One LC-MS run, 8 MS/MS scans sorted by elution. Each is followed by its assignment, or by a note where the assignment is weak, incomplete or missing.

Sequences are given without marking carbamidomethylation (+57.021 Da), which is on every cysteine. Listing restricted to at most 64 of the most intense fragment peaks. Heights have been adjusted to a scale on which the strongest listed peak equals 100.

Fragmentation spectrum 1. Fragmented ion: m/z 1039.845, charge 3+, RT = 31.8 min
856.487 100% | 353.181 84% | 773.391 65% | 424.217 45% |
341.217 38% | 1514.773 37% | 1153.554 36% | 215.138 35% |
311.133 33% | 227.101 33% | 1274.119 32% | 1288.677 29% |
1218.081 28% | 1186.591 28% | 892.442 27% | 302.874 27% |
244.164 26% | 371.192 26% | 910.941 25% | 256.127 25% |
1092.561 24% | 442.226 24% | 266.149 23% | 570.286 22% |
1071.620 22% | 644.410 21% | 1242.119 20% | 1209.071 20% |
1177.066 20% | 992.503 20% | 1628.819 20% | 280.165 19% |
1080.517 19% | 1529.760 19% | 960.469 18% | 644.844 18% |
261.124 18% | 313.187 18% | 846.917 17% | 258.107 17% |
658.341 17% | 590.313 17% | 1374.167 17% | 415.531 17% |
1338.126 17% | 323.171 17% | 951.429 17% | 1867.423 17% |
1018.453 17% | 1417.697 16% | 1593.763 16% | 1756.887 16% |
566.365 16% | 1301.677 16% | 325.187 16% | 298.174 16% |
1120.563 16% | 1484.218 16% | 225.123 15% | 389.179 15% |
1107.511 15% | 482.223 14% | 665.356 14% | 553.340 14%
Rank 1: ELQAQLQEQ[+0.9840]QVQVEM[+15.9949]DMSKPDLTAALR via the M+1 peak
How sure: leaning, 80%
Competing matches: none close
Explained peaks:
856.487 100% (y8) | 353.181 84% (b3-H2O) | 773.391 65% (unassigned) | 424.217 45% (b4-H2O) |
341.217 38% (unassigned) | 1514.773 37% (unassigned) | 1153.554 36% (y20^2+) | 215.138 35% (a2) |
311.133 33% (unassigned) | 227.101 33% (unassigned) | 1274.119 32% (y22^2+) | 1288.677 29% (unassigned) |
1218.081 28% (unassigned) | 1186.591 28% (unassigned) | 892.442 27% (unassigned) | 302.874 27% (unassigned) |
244.164 26% (unassigned) | 371.192 26% (b3) | 910.941 25% (y16^2+) | 256.127 25% (unassigned) |
1092.561 24% (unassigned) | 442.226 24% (b4) | 266.149 23% (unassigned) | 570.286 22% (b5) |
1071.620 22% (y10) | 644.410 21% (y6) | 1242.119 20% (y22-CH4SO^2+) | 1209.071 20% (y21-NH3^2+) |
1177.066 20% (unassigned) | 992.503 20% (unassigned) | 1628.819 20% (y15-CH4SO) | 280.165 19% (unassigned) |
1080.517 19% (y19-NH3^2+) | 1529.760 19% (y14-CH4SO) | 960.469 18% (y17^2+) | 644.844 18% (unassigned) |
261.124 18% (unassigned) | 313.187 18% (int. LQA) | 846.917 17% (y15^2+) | 258.107 17% (unassigned) |
658.341 17% (unassigned) | 590.313 17% (unassigned) | 1374.167 17% (unassigned) | 415.531 17% (unassigned) |
1338.126 17% (unassigned) | 323.171 17% (unassigned) | 951.429 17% (unassigned) | 1867.423 17% (unassigned) |
1018.453 17% (unassigned) | 1417.697 16% (unassigned) | 1593.763 16% (y14) | 1756.887 16% (y16-CH4SO) |
566.365 16% (unassigned) | 1301.677 16% (unassigned) | 325.187 16% (unassigned) | 298.174 16% (unassigned) |
1120.563 16% (unassigned) | 1484.218 16% (unassigned) | 225.123 15% (b2-H2O) | 389.179 15% (unassigned) |
1107.511 15% (unassigned) | 482.223 14% (unassigned) | 665.356 14% (b6-H2O) | 553.340 14% (unassigned)

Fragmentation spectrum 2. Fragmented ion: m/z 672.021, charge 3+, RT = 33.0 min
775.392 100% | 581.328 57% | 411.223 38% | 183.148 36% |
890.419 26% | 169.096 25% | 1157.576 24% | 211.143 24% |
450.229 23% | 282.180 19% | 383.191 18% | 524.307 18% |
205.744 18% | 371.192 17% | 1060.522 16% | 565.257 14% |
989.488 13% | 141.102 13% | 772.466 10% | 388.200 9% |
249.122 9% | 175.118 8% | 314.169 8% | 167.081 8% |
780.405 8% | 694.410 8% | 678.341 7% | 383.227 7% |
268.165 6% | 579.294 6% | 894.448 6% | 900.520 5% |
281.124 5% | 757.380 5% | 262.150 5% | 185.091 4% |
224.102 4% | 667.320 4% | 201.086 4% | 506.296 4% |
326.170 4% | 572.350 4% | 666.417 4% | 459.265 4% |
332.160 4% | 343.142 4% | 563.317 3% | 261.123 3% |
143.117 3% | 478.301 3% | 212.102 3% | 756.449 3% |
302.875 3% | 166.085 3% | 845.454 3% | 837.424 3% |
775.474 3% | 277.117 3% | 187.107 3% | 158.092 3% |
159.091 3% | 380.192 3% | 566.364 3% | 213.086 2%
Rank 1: [+26.0157]-AIAELGIYPAVDPLDSTSR
How sure: fairly confident, 90%
Competing matches: none close
Share of listed intensity explained: 82%
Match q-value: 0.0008
From protein: ATP synthase F(1) complex catalytic subunit beta, mitochondrial (Atp5f1b, P56480)
Stretches of unproven order: A1-I2, S16-T17
Explained peaks:
775.392 100% (y7) | 581.328 57% (b6) | 411.223 38% (b4) | 183.148 36% (a2) |
890.419 26% (y8) | 169.096 25% (int. PA) | 1157.576 24% (y11) | 211.143 24% (b2) |
450.229 23% (y4) | 282.180 19% (b3) | 383.191 18% (int. PAVD) | 524.307 18% (b5) |
205.744 18% (unassigned) | 371.192 17% (int. AELG) | 1060.522 16% (y10) | 565.257 14% (y5) |
989.488 13% (y9) | 141.102 13% (int. PA-CO) | 772.466 10% (unassigned) | 388.200 9% (y7^2+) |
249.122 9% (unassigned) | 175.118 8% (y1) | 314.169 8% (int. IAE) | 167.081 8% (unassigned) |
780.405 8% (unassigned) | 694.410 8% (b7) | 678.341 7% (y6) | 383.227 7% (a4) |
268.165 6% (int. PAV) | 579.294 6% (y11^2+) | 894.448 6% (unassigned) | 900.520 5% (unassigned) |
281.124 5% (unassigned) | 757.380 5% (y7-H2O) | 262.150 5% (y2) | 185.091 4% (int. DP-CO) |
224.102 4% (unassigned) | 667.320 4% (unassigned) | 201.086 4% (int. AE) | 506.296 4% (b5-H2O) |
326.170 4% (int. DPL) | 572.350 4% (unassigned) | 666.417 4% (a7) | 459.265 4% (unassigned) |
332.160 4% (int. YPA) | 343.142 4% (unassigned) | 563.317 3% (b6-H2O) | 261.123 3% (int. YP) |
143.117 3% (unassigned) | 478.301 3% (unassigned) | 212.102 3% (unassigned) | 756.449 3% (unassigned) |
302.875 3% (unassigned) | 166.085 3% (unassigned) | 845.454 3% (unassigned) | 837.424 3% (unassigned) |
775.474 3% (unassigned) | 277.117 3% (unassigned) | 187.107 3% (unassigned) | 158.092 3% (y1-NH3) |
159.091 3% (unassigned) | 380.192 3% (unassigned) | 566.364 3% (unassigned) | 213.086 2% (int. DP)

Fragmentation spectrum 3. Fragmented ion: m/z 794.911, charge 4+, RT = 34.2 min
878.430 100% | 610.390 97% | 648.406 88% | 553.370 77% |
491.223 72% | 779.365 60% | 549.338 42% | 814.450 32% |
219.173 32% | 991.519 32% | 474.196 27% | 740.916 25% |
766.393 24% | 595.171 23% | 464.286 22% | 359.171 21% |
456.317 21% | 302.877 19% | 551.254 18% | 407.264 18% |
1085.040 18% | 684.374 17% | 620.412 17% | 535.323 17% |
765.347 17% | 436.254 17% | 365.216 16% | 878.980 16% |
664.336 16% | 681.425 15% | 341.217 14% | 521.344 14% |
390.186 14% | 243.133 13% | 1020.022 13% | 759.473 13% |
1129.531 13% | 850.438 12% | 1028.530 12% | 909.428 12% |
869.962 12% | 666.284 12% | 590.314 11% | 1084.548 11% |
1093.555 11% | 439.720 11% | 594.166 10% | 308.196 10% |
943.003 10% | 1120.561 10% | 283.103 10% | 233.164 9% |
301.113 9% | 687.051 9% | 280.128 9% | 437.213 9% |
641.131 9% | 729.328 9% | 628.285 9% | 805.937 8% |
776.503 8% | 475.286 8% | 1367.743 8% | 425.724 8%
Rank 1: LGEHNIN[+0.9840]VLEGNEQ[+0.9840]FIDAANIVKHPKFK
How sure: doubtful, 35%
Competing matches: LGEHNIN[+0.9840]VLEGNEQFIDAAN[+0.9840]IVKHPKFK (doubtful, 30%); LGEHNIN[+0.9840]VLEGN[+0.9840]EQFIDAANIVKHPKFK (doubtful, 20%)
From protein: trypsin (Gm5409, Q7M754)
Explained peaks under the best match:
878.430 100% (b8) | 610.390 97% (unassigned) | 648.406 88% (unassigned) | 553.370 77% (unassigned) |
491.223 72% (unassigned) | 779.365 60% (b7) | 549.338 42% (unassigned) | 814.450 32% (unassigned) |
219.173 32% (unassigned) | 991.519 32% (b9) | 474.196 27% (unassigned) | 740.916 25% (unassigned) |
766.393 24% (unassigned) | 595.171 23% (unassigned) | 464.286 22% (unassigned) | 359.171 21% (unassigned) |
456.317 21% (unassigned) | 302.877 19% (unassigned) | 551.254 18% (b5) | 407.264 18% (unassigned) |
1085.040 18% (y19-NH3^2+) | 684.374 17% (unassigned) | 620.412 17% (unassigned) | 535.323 17% (unassigned) |
765.347 17% (unassigned) | 436.254 17% (unassigned) | 365.216 16% (unassigned) | 878.980 16% (y15^2+) |
664.336 16% (b6) | 681.425 15% (unassigned) | 341.217 14% (unassigned) | 521.344 14% (unassigned) |
390.186 14% (b7^2+) | 243.133 13% (unassigned) | 1020.022 13% (y18-H2O^2+) | 759.473 13% (unassigned) |
1129.531 13% (unassigned) | 850.438 12% (a8) | 1028.530 12% (unassigned) | 909.428 12% (unassigned) |
869.962 12% (unassigned) | 666.284 12% (unassigned) | 590.314 11% (unassigned) | 1084.548 11% (y19-H2O^2+) |
1093.555 11% (y19^2+) | 439.720 11% (b8^2+) | 594.166 10% (unassigned) | 308.196 10% (unassigned) |
943.003 10% (unassigned) | 1120.561 10% (b10) | 283.103 10% (int. EGN-H2O) | 233.164 9% (unassigned) |
301.113 9% (int. EGN) | 687.051 9% (unassigned) | 280.128 9% (unassigned) | 437.213 9% (b4) |
641.131 9% (unassigned) | 729.328 9% (unassigned) | 628.285 9% (unassigned) | 805.937 8% (unassigned) |
776.503 8% (unassigned) | 475.286 8% (unassigned) | 1367.743 8% (unassigned) | 425.724 8% (unassigned)

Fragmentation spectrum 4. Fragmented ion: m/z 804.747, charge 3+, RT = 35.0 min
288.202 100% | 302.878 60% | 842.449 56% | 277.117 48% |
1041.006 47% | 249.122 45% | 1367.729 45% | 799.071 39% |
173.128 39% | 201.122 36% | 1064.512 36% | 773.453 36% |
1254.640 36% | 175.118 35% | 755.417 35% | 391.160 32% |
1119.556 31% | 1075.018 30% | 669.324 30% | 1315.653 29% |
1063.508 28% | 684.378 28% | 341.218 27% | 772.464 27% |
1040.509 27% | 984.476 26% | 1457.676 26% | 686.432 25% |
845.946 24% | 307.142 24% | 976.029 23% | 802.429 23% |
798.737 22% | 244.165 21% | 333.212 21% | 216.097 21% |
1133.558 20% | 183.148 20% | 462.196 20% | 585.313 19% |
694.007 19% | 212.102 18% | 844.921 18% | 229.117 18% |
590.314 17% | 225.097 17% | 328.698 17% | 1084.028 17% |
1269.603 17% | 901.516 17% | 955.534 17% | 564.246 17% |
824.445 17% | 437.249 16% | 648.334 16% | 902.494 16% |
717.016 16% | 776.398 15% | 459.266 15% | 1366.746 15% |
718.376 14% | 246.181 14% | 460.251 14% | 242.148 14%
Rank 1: FENAFLSHVISQ[+0.9840]HQSLLGN[+0.9840]IR
How sure: leaning, 70%
Competing matches: FENAFLSHVISQHQ[+0.9840]SLLGN[+0.9840]IR (doubtful, 25%); FENAFLSHVISQ[+0.9840]HQ[+0.9840]SLLGNIR (doubtful, 5%)
From protein: ATP synthase F(1) complex subunit alpha, mitochondrial (Atp5f1a, Q03265)
Explained peaks under the best match:
288.202 100% (y2) | 302.878 60% (unassigned) | 842.449 56% (unassigned) | 277.117 48% (b2) |
1041.006 47% (unassigned) | 249.122 45% (a2) | 1367.729 45% (y12) | 799.071 39% (p-NH3^3+) |
173.128 39% (unassigned) | 201.122 36% (unassigned) | 1064.512 36% (unassigned) | 773.453 36% (y7) |
1254.640 36% (y11) | 175.118 35% (y1) | 755.417 35% (unassigned) | 391.160 32% (b3) |
1119.556 31% (b20^2+) | 1075.018 30% (unassigned) | 669.324 30% (unassigned) | 1315.653 29% (unassigned) |
1063.508 28% (unassigned) | 684.378 28% (y12^2+) | 341.218 27% (unassigned) | 772.464 27% (unassigned) |
1040.509 27% (unassigned) | 984.476 26% (unassigned) | 1457.676 26% (unassigned) | 686.432 25% (unassigned) |
845.946 24% (y15^2+) | 307.142 24% (unassigned) | 976.029 23% (y17^2+) | 802.429 23% (y14^2+) |
798.737 22% (p-H2O^3+) | 244.165 21% (unassigned) | 333.212 21% (unassigned) | 216.097 21% (unassigned) |
1133.558 20% (unassigned) | 183.148 20% (unassigned) | 462.196 20% (b4) | 585.313 19% (unassigned) |
694.007 19% (unassigned) | 212.102 18% (unassigned) | 844.921 18% (unassigned) | 229.117 18% (unassigned) |
590.314 17% (unassigned) | 225.097 17% (unassigned) | 328.698 17% (unassigned) | 1084.028 17% (unassigned) |
1269.603 17% (unassigned) | 901.516 17% (y8) | 955.534 17% (unassigned) | 564.246 17% (unassigned) |
824.445 17% (unassigned) | 437.249 16% (int. LSHV) | 648.334 16% (unassigned) | 902.494 16% (y16^2+) |
717.016 16% (unassigned) | 776.398 15% (unassigned) | 459.266 15% (unassigned) | 1366.746 15% (unassigned) |
718.376 14% (unassigned) | 246.181 14% (unassigned) | 460.251 14% (y4) | 242.148 14% (unassigned)

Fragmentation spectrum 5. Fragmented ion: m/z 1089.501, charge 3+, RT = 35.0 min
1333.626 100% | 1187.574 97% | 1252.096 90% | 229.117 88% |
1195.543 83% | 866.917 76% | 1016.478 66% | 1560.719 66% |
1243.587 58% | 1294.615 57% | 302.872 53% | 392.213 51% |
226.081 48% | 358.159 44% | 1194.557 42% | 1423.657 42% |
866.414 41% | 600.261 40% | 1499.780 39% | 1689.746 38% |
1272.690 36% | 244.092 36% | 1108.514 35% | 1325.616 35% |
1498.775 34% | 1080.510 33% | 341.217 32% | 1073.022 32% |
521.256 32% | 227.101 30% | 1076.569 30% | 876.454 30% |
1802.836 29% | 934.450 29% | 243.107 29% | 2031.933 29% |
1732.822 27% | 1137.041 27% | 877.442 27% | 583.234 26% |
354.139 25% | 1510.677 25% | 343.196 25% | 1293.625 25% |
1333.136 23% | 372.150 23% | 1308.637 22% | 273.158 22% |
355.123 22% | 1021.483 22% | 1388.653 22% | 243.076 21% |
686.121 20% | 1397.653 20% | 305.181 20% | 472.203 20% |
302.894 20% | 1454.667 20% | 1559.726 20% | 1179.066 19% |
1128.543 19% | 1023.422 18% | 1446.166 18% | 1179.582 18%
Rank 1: DIENQYETQITQIEHEVSSSGQEVQ[+0.9840]SSAK via the M+1 peak
How sure: fairly confident, 90%
Competing matches: none close
Share of listed intensity explained: 68%
From protein: Keratin, type I cytoskeletal 9 (KRT9, P35527)
Stretches of unproven order: D1-I2, T11-Q12, Q22-V24, S27-K29
Explained peaks:
1333.626 100% (y24^2+) | 1187.574 97% (y22^2+) | 1252.096 90% (y23^2+) | 229.117 88% (b2) |
1195.543 83% (y12) | 866.917 76% (unassigned) | 1016.478 66% (y19^2+) | 1560.719 66% (y15) |
1243.587 58% (y23-NH3^2+) | 1294.615 57% (y13) | 302.872 53% (unassigned) | 392.213 51% (y4) |
226.081 48% (int. EN-H2O) | 358.159 44% (b3) | 1194.557 42% (unassigned) | 1423.657 42% (y14) |
866.414 41% (unassigned) | 600.261 40% (b5) | 1499.780 39% (unassigned) | 1689.746 38% (y16) |
1272.690 36% (unassigned) | 244.092 36% (int. EN) | 1108.514 35% (y11) | 1325.616 35% (unassigned) |
1498.775 34% (unassigned) | 1080.510 33% (unassigned) | 341.217 32% (unassigned) | 1073.022 32% (y20^2+) |
521.256 32% (y5) | 227.101 30% (unassigned) | 1076.569 30% (unassigned) | 876.454 30% (unassigned) |
1802.836 29% (y17) | 934.450 29% (y9) | 243.107 29% (int. NQ) | 2031.933 29% (y19) |
1732.822 27% (unassigned) | 1137.041 27% (y21^2+) | 877.442 27% (y8) | 583.234 26% (b5-NH3) |
354.139 25% (int. ENQ-H2O) | 1510.677 25% (y27-NH3^2+) | 343.196 25% (int. TQI) | 1293.625 25% (unassigned) |
1333.136 23% (unassigned) | 372.150 23% (int. ENQ) | 1308.637 22% (unassigned) | 273.158 22% (unassigned) |
355.123 22% (unassigned) | 1021.483 22% (y10) | 1388.653 22% (y25-H2O^2+) | 243.076 21% (unassigned) |
686.121 20% (unassigned) | 1397.653 20% (y25^2+) | 305.181 20% (y3) | 472.203 20% (b4) |
302.894 20% (unassigned) | 1454.667 20% (y26^2+) | 1559.726 20% (b13-NH3) | 1179.066 19% (y22-NH3^2+) |
1128.543 19% (y21-NH3^2+) | 1023.422 18% (unassigned) | 1446.166 18% (y26-NH3^2+) | 1179.582 18% (unassigned)

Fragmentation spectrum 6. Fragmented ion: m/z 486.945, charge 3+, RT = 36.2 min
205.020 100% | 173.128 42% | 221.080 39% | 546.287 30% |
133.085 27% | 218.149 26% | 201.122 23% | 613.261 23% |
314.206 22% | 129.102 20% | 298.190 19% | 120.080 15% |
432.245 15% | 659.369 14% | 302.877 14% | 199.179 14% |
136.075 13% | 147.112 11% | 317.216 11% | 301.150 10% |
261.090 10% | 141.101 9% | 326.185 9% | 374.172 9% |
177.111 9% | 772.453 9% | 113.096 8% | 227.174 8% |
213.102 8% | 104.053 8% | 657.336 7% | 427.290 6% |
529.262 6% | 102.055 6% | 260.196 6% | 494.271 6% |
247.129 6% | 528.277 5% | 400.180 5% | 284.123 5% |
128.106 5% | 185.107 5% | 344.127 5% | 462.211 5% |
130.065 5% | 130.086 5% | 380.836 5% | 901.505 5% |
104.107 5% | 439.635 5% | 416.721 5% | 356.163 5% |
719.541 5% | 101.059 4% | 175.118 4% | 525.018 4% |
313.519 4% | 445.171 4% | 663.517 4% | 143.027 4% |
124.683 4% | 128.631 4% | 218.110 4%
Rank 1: TVLIMELINN[+0.9840]VAK
How sure: fairly confident, 95%
Competing matches: none close
Share of listed intensity explained: 37%
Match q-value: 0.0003
From protein: ATP synthase F(1) complex catalytic subunit beta, mitochondrial (Atp5f1b, P56480)
Stretches of unproven order: T1-V2, M5-E6
Explained peaks:
205.020 100% (unassigned) | 173.128 42% (a2) | 221.080 39% (unassigned) | 546.287 30% (y5) |
133.085 27% (unassigned) | 218.149 26% (y2) | 201.122 23% (b2) | 613.261 23% (unassigned) |
314.206 22% (b3) | 129.102 20% (y1-H2O) | 298.190 19% (unassigned) | 120.080 15% (unassigned) |
432.245 15% (y4) | 659.369 14% (y6) | 302.877 14% (unassigned) | 199.179 14% (unassigned) |
136.075 13% (unassigned) | 147.112 11% (y1) | 317.216 11% (y3) | 301.150 10% (unassigned) |
261.090 10% (unassigned) | 141.101 9% (unassigned) | 326.185 9% (unassigned) | 374.172 9% (int. IME) |
177.111 9% (unassigned) | 772.453 9% (y7) | 113.096 8% (unassigned) | 227.174 8% (unassigned) |
213.102 8% (unassigned) | 104.053 8% (imm. M) | 657.336 7% (unassigned) | 427.290 6% (b4) |
529.262 6% (y5-NH3) | 102.055 6% (imm. E) | 260.196 6% (unassigned) | 494.271 6% (unassigned) |
247.129 6% (unassigned) | 528.277 5% (unassigned) | 400.180 5% (int. NN[+0.9840]VA) | 284.123 5% (unassigned) |
128.106 5% (unassigned) | 185.107 5% (unassigned) | 344.127 5% (unassigned) | 462.211 5% (unassigned) |
130.065 5% (unassigned) | 130.086 5% (y1-NH3) | 380.836 5% (unassigned) | 901.505 5% (unassigned) |
104.107 5% (unassigned) | 439.635 5% (unassigned) | 416.721 5% (unassigned) | 356.163 5% (int. IME-H2O) |
719.541 5% (unassigned) | 101.059 4% (unassigned) | 175.118 4% (unassigned) | 525.018 4% (unassigned) |
313.519 4% (unassigned) | 445.171 4% (unassigned) | 663.517 4% (unassigned) | 143.027 4% (unassigned) |
124.683 4% (unassigned) | 128.631 4% (unassigned) | 218.110 4% (unassigned)

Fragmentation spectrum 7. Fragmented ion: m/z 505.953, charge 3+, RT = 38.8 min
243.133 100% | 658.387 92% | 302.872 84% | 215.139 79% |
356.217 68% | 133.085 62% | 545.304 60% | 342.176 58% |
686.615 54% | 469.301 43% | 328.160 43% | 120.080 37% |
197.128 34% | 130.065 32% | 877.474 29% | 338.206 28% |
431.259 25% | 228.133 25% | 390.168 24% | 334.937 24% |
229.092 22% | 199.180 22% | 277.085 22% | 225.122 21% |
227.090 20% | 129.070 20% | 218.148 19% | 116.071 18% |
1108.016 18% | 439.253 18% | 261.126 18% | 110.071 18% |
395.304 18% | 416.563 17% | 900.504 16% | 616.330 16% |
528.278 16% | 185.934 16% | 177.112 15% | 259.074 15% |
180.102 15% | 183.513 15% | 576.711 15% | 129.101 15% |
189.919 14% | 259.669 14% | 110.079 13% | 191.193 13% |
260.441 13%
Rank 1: [+42.0106]-TVLIM[+15.9949]ELINNVAK
How sure: fairly confident, 90%
Competing matches: none close
Share of listed intensity explained: 57%
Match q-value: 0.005
From protein: ATP synthase F(1) complex catalytic subunit beta, mitochondrial (Atp5f1b, P56480)
Stretches of unproven order: T1-V2, E6-L7, N10-V11, A12-K13
Explained peaks:
243.133 100% (b2) | 658.387 92% (y6) | 302.872 84% (unassigned) | 215.139 79% (a2) |
356.217 68% (b3) | 133.085 62% (unassigned) | 545.304 60% (y5) | 342.176 58% (int. INN) |
686.615 54% (unassigned) | 469.301 43% (b4) | 328.160 43% (int. NNV) | 120.080 37% (unassigned) |
197.128 34% (unassigned) | 130.065 32% (unassigned) | 877.474 29% (unassigned) | 338.206 28% (b3-H2O) |
431.259 25% (y4) | 228.133 25% (int. IN) | 390.168 24% (int. IM[+15.9949]E) | 334.937 24% (unassigned) |
229.092 22% (int. NN) | 199.180 22% (unassigned) | 277.085 22% (int. M[+15.9949]E) | 225.122 21% (b2-H2O) |
227.090 20% (unassigned) | 129.070 20% (unassigned) | 218.148 19% (y2) | 116.071 18% (a1) |
1108.016 18% (unassigned) | 439.253 18% (unassigned) | 261.126 18% (int. IM[+15.9949]) | 110.071 18% (unassigned) |
395.304 18% (unassigned) | 416.563 17% (unassigned) | 900.504 16% (y8) | 616.330 16% (b5) |
528.278 16% (y5-NH3) | 185.934 16% (unassigned) | 177.112 15% (unassigned) | 259.074 15% (int. M[+15.9949]E-H2O) |
180.102 15% (unassigned) | 183.513 15% (unassigned) | 576.711 15% (unassigned) | 129.101 15% (y1-H2O) |
189.919 14% (unassigned) | 259.669 14% (unassigned) | 110.079 13% (unassigned) | 191.193 13% (unassigned) |
260.441 13% (unassigned)

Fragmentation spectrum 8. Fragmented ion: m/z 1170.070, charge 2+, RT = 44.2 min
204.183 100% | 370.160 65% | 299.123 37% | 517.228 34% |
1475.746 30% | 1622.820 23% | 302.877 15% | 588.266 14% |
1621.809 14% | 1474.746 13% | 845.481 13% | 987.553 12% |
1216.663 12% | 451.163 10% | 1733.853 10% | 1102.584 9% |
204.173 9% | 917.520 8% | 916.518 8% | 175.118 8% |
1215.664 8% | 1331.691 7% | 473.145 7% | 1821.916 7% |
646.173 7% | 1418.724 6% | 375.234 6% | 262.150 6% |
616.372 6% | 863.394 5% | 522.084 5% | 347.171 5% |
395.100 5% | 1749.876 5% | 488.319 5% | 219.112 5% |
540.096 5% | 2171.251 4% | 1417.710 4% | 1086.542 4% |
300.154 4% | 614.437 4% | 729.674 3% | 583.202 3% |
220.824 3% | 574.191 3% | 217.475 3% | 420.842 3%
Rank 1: no confident match

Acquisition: Material from Mus musculus was analysed. Co-immunoprecipitation proteomics from mouse hearts to examine interaction partners of BCKDH complex component DBT and of MCCA in wild type versus mitolnc-deficient mice. Specific antibody pull-downs are compared with IgG control pull-downs, with three biological replicates per group, each analysed as several runs. The sample: genotype: wild type; treatment: anti-MCCA antibody pull-down. Cleavage enzyme: trypsin. For these measurements the instrument was Q Exactive and fragmentation was done by HCD.